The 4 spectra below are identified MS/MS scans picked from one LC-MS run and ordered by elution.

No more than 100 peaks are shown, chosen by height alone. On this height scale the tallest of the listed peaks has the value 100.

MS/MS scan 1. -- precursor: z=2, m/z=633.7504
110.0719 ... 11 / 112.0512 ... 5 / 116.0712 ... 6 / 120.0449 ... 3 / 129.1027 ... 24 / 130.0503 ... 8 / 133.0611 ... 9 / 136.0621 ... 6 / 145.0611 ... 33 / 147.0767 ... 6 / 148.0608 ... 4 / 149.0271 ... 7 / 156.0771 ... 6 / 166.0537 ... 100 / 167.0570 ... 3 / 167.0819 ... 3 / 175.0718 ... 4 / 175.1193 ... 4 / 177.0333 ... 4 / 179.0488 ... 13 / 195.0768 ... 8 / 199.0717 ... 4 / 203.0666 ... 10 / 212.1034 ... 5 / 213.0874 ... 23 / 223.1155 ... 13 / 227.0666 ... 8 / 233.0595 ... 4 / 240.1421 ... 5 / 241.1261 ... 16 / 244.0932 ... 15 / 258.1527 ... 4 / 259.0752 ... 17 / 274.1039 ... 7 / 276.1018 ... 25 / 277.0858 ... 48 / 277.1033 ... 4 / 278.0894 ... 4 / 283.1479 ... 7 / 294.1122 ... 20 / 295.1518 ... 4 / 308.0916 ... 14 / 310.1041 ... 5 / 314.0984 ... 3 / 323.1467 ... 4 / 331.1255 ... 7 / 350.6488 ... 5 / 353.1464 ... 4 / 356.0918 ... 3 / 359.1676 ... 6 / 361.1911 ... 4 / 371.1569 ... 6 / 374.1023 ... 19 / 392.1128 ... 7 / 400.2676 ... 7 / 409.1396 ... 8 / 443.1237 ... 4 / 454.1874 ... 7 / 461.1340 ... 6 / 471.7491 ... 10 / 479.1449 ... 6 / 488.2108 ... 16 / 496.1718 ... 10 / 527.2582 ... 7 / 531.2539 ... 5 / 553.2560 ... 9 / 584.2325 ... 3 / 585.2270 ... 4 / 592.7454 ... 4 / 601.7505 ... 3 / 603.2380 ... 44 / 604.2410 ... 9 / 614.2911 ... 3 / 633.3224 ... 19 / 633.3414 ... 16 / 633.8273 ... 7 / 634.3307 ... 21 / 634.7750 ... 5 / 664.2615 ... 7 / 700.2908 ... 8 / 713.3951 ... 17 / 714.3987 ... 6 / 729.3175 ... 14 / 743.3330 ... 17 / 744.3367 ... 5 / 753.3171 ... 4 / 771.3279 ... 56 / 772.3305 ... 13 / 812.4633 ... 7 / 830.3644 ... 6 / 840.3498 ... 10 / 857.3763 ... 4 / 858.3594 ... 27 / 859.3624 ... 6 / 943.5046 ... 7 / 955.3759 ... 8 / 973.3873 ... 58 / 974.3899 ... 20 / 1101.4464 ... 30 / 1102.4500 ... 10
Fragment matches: 166.0537 y1, 294.1122 y2, 409.1396 y3, 496.1718 y4, 664.2615 y6, 130.0503 b1, 488.2108 b4, 603.2380 b5, 700.2908 b6, 350.6488 b6^2+, 771.3279 b7, 858.3594 b8, 973.3873 b9, 1101.4464 b10, 276.1018 y2-H2O, 277.0858 y2-NH3, 392.1128 y3-NH3, 479.1449 y4-NH3, 227.0666 b2-H2O, 314.0984 b3-H2O, 585.2270 b5-H2O, 753.3171 b7-H2O, 840.3498 b8-H2O, 955.3759 b9-H2O, 743.3330 a7, 830.3644 a8, 601.7505 p-CH4SO^2+, 175.0718 internal-DS-CO, 203.0666 internal-DS, 213.0874 internal-DP, 244.0932 internal-DQ, 274.1039 internal-ASD, 331.1255 internal-SDQ, 359.1676 internal-DSR, 371.1569 internal-DPAS, 167.0570 y1 M+1, 277.1033 y2-H2O M+1, 278.0894 y2-NH3 M+1, 604.2410 b5 M+1, 744.3367 a7 M+1, 772.3305 b7 M+1, 859.3624 b8 M+1, 974.3899 b9 M+1, 1102.4500 b10 M+1
Putative peptide: [Acetyl]-SDSRDPASDQM[Oxidation], firm
Intensity explained: 60%
Bonds covered: 8 of 10
Protein match: Catalase (Cat, P24270)

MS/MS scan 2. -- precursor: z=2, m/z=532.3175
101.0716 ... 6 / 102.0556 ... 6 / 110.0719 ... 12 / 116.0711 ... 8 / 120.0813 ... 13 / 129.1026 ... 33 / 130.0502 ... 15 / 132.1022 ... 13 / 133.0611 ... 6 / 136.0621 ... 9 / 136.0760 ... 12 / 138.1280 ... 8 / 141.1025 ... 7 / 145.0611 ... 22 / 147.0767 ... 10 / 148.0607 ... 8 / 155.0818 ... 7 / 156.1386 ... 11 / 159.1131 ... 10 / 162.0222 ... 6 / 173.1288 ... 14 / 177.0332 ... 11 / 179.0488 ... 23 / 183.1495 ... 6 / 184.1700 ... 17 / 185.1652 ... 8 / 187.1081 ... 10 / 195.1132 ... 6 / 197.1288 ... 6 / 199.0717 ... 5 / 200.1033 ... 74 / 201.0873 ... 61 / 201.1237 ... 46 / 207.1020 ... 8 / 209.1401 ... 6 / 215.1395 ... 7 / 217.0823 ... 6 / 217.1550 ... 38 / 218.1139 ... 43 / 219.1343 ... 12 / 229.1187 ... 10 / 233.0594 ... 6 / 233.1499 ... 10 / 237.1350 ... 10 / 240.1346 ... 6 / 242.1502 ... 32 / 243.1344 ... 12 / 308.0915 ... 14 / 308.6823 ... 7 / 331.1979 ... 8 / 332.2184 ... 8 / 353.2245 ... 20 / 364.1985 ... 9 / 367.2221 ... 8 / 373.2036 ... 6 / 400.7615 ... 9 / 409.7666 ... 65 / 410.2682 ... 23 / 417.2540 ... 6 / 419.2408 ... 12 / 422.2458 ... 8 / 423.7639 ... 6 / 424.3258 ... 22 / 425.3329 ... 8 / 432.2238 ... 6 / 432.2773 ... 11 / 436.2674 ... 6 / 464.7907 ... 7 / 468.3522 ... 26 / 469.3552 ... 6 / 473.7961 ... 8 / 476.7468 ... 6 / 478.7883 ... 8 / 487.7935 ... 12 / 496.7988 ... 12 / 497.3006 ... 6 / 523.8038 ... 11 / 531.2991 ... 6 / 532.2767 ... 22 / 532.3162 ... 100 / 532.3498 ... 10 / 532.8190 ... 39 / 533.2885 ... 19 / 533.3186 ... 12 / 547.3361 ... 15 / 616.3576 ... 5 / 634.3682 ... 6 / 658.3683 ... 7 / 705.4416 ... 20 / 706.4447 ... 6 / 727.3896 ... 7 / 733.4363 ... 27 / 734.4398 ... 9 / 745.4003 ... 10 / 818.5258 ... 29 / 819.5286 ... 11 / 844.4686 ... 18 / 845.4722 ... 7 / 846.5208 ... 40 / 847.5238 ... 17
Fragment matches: 218.1139 y2, 331.1979 y3, 419.2408 b3, 547.3361 b4, 634.3682 b5, 733.4363 b6, 367.2221 b6^2+, 846.5208 b7, 423.7639 b7^2+, 487.7935 b8^2+, 200.1033 y2-H2O, 201.0873 y2-NH3, 616.3576 b5-H2O, 308.6823 b5-H2O^2+, 478.7883 b8-H2O^2+, 705.4416 a6, 818.5258 a7, 523.8038 p-NH3^2+, 532.3162 p^2+, 101.0716 Q immonium, 136.0760 Y immonium, 532.8190 p^2+ M+1, 533.3186 p^2+ M+2, 706.4447 a6 M+1, 734.4398 b6 M+1, 819.5286 a7 M+1, 847.5238 b7 M+1
Putative peptide: RVYKSVIQA, firm
Intensity explained: 40%
Bonds covered: 6 of 8
Protein match: Reticulon-3 (Rtn3, Q9ES97)

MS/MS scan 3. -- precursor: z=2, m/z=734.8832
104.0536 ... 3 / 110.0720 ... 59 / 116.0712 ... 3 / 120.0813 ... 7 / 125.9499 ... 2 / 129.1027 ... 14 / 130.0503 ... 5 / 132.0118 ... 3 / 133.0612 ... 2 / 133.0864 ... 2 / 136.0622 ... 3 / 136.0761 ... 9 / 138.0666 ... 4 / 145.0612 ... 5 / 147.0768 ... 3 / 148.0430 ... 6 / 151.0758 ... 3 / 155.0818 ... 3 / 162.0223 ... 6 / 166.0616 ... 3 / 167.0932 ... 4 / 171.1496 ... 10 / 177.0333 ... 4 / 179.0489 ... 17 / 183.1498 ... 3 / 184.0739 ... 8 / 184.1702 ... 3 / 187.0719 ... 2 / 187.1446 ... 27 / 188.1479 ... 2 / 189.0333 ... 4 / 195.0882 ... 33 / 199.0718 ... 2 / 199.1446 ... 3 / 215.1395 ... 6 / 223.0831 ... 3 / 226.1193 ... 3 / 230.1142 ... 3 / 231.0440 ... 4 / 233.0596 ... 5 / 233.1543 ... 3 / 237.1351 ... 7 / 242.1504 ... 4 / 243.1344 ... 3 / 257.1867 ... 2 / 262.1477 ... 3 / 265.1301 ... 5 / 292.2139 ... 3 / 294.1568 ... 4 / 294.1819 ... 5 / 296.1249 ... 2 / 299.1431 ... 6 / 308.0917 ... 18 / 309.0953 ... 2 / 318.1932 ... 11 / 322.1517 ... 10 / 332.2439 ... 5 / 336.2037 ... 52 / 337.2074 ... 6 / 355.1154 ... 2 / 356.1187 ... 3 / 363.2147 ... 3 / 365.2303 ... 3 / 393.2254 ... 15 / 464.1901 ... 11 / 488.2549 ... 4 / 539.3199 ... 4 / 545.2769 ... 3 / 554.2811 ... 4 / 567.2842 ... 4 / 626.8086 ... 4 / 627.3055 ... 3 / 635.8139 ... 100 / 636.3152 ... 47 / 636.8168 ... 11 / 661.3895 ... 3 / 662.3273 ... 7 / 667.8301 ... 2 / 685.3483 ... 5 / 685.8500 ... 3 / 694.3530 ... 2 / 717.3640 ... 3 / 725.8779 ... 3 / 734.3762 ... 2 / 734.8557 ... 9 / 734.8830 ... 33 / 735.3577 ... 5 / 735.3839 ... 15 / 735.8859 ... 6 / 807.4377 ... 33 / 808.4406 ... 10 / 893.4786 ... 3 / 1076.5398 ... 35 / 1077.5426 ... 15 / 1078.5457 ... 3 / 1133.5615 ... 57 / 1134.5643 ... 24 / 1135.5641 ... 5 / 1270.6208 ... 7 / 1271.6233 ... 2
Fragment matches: 296.1249 y2, 694.3530 y5, 807.4377 y6, 1076.5398 y9, 1133.5615 y10, 567.2842 y10^2+, 1270.6208 y11, 635.8139 y11^2+, 685.3483 y12^2+, 199.1446 b2, 336.2037 b3, 393.2254 b4, 662.3273 b7, 626.8086 y11-H2O^2+, 318.1932 b3-H2O, 171.1496 a2, 365.2303 a4, 725.8779 p-H2O^2+, 734.8830 p^2+, 155.0818 internal-GP, 167.0932 internal-HG-CO, 195.0882 internal-HG, 215.1395 internal-LE-CO, 237.1351 internal-VH, 243.1344 internal-LE, 294.1568 internal-VHG, 110.0720 H immonium, 136.0761 Y immonium, 337.2074 b3 M+1, 627.3055 y11-H2O^2+ M+1, 636.3152 y11^2+ M+1, 636.8168 y11^2+ M+2, 685.8500 y12^2+ M+1, 735.3839 p^2+ M+1, 735.8859 p^2+ M+2, 808.4406 y6 M+1, 1077.5426 y9 M+1, 1078.5457 y9 M+2, 1134.5643 y10 M+1, 1135.5641 y10 M+2, 1271.6233 y11 M+1
Putative peptide: VVHGPGDIRLENY, firm
Intensity explained: 70%
Bonds covered: 7 of 12
Protein match: Sorbitol dehydrogenase (Sord, Q64442)

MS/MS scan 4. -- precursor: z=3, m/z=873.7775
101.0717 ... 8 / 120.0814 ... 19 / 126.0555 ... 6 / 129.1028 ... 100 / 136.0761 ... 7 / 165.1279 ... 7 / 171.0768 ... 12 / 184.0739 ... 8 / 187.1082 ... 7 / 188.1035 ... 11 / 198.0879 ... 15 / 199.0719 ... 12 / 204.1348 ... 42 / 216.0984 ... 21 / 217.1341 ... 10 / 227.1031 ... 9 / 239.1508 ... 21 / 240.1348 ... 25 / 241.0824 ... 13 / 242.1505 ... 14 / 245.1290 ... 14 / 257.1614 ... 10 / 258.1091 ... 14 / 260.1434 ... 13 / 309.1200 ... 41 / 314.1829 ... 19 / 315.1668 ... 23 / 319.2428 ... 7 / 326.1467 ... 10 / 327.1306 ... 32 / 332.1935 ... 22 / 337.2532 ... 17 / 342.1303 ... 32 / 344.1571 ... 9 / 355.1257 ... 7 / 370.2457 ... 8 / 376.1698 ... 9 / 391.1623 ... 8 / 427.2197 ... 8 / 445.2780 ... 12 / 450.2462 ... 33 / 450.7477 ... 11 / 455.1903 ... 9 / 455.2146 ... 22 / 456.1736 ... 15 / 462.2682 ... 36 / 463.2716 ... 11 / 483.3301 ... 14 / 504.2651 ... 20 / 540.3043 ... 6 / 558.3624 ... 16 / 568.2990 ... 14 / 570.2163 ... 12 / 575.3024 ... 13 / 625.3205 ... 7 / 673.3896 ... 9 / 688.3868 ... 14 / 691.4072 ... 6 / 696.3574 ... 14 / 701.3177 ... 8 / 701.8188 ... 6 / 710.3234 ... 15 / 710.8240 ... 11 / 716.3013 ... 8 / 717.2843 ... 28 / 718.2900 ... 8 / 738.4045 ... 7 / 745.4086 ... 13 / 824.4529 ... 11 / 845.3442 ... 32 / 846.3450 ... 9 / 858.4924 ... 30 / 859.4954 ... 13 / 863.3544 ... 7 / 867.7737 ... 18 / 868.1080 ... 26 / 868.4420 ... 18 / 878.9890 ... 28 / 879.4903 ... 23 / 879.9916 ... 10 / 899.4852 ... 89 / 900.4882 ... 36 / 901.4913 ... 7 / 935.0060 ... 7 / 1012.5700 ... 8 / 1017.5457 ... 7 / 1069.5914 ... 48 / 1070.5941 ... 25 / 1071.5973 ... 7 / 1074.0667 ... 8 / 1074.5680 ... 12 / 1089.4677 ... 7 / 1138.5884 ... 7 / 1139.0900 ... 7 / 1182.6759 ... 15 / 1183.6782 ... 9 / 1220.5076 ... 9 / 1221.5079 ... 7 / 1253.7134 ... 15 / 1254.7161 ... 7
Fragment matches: 204.1348 y2, 332.1935 y3, 445.2780 y4, 558.3624 y5, 673.3896 y6, 899.4852 y8, 450.2462 y8^2+, 1012.5700 y9, 1069.5914 y10, 1182.6759 y11, 1253.7134 y12, 691.4072 y13^2+, 878.9890 y16^2+, 1074.0667 y19^2+, 1138.5884 y20^2+, 216.0984 b2, 344.1571 b3, 863.3544 b7, 187.1082 y2-NH3, 314.1829 y3-H2O, 315.1668 y3-NH3, 935.0060 y17-NH3^2+, 198.0879 b2-H2O, 199.0719 b2-NH3, 326.1467 b3-H2O, 327.1306 b3-NH3, 455.1903 b4-H2O, 456.1736 b4-NH3, 570.2163 b5-NH3, 716.3013 b6-H2O, 717.2843 b6-NH3, 845.3442 b7-H2O, 1089.4677 b9-H2O, 1220.5076 b10-H2O, 710.3234 b12-H2O^2+, 101.0717 a1, 188.1035 a2, 867.7737 p-H2O^3+, 217.1341 internal-PF-CO, 227.1031 internal-EP, 242.1505 internal-IQ, 245.1290 internal-PF, 257.1614 internal-QK, 258.1091 internal-QE, 260.1434 internal-MK, 342.1303 internal-PED, 370.2457 internal-IQK, 376.1698 internal-PFM, 391.1623 internal-ENF, 455.2146 internal-LPED, 483.3301 internal-LIQK, 504.2651 internal-PFMK, 568.2990 internal-PEDLI, 575.3024 internal-PFMKA, 688.3868 internal-PFMKAI, 696.3574 internal-PEDLIQ, 120.0814 F immonium, 450.7477 y8^2+ M+1, 710.8240 b12-H2O^2+ M+1, 718.2900 b6-NH3 M+1, 846.3450 b7-H2O M+1, 868.1080 p-H2O^3+ M+1, 868.4420 p-H2O^3+ M+2, 879.4903 y16^2+ M+1, 879.9916 y16^2+ M+2, 900.4882 y8 M+1, 901.4913 y8 M+2, 1070.5941 y10 M+1, 1071.5973 y10 M+2, 1074.5680 y19^2+ M+1, 1139.0900 y20^2+ M+1, 1183.6782 y11 M+1, 1221.5079 b10-H2O M+1, 1254.7161 y12 M+1
Putative peptide: QSQENFEPFMKAIGLPEDLIQKG, firm
Intensity explained: 73%
Bonds covered: 15 of 22
Protein match: Fatty acid-binding protein, liver (Fabp1, P12710)

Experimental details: Sample source (organism): Mus musculus. Digestion: none; peptides measured without protease treatment. Fragmentation method: HCD.